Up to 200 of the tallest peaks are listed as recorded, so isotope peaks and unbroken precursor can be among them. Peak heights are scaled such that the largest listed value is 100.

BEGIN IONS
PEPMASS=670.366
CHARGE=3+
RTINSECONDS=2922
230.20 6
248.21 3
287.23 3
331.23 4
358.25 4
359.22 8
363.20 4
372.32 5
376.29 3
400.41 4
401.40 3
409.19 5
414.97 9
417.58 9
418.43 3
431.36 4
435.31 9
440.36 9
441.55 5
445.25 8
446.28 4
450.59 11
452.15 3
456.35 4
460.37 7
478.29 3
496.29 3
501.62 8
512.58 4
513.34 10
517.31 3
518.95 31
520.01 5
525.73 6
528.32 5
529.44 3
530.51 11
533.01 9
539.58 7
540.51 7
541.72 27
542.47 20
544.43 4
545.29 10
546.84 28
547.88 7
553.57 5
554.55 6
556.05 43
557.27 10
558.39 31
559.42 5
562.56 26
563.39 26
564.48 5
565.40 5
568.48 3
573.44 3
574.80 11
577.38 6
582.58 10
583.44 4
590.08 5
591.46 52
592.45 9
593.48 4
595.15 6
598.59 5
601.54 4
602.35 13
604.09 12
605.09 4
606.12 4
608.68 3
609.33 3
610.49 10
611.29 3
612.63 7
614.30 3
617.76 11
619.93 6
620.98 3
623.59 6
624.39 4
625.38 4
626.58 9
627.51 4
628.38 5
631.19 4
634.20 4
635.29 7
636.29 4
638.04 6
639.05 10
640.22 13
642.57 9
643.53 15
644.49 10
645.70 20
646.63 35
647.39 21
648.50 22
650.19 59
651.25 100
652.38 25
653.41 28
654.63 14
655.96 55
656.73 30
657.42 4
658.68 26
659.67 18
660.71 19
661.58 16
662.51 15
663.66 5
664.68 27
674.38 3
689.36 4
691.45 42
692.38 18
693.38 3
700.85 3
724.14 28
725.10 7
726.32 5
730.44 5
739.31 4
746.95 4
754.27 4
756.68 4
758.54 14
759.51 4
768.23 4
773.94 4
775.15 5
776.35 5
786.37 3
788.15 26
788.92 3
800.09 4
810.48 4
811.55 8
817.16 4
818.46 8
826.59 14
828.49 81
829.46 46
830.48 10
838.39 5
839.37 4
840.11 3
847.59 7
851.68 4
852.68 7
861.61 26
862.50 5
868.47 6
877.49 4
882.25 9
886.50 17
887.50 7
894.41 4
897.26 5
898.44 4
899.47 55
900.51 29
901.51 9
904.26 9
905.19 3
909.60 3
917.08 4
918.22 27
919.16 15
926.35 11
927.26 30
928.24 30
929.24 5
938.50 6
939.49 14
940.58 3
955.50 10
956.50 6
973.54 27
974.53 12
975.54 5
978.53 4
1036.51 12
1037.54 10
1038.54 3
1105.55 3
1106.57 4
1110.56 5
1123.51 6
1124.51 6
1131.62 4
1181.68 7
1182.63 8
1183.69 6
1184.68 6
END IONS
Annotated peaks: {"435.31": "y3", "563.39": "y4", "691.45": "y5", "828.49": "y6", "899.47": "y7", "450.59": "y7²⁺", "1036.51": "y8", "518.95": "y8²⁺", "562.56": "y9²⁺", "626.58": "y10²⁺", "826.59": "y14²⁺", "358.25": "b1", "445.25": "b2", "558.39": "b3", "758.54": "b5", "886.50": "b6", "973.54": "b7", "1110.56": "b8", "556.05": "b8²⁺", "1181.68": "b9", "591.46": "b9²⁺", "724.14": "b11²⁺", "788.15": "b12²⁺", "861.61": "b13²⁺", "918.22": "b14²⁺", "653.41": "b4-H2O", "664.68": "precursor-H2O³⁺", "559.42": "b3 iso1", "564.48": "y4 iso1", "692.38": "y5 iso1", "759.51": "b5 iso1", "829.46": "y6 iso1", "887.50": "b6 iso1", "900.51": "y7 iso1", "974.53": "b7 iso1", "1037.54": "y8 iso1"}
Candidates, best first:
#1 [TMT6plex]-QSLLSQSHAHQQFLR (high)
Molecular formula: C85[13C]4H142N27[15N]O25
Theoretical neutral mass: 2008.0805 Da
Explained intensity: 36%
Cleavages seen: 13 of 14
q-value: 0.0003
Organism: Bos taurus
Order not fixed by the main ion series: L4-S5

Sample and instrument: Organisms in this study: Homo sapiens and Bos taurus. Experimental condition: material: eye lens; extract: tryptic peptides, high-pH reversed-phase fraction; fraction: 4. Cleavage enzyme: trypsin. Data were collected with CID fragmentation on Orbitrap Fusion Lumos. Fragment tolerance: 0.5 m/z.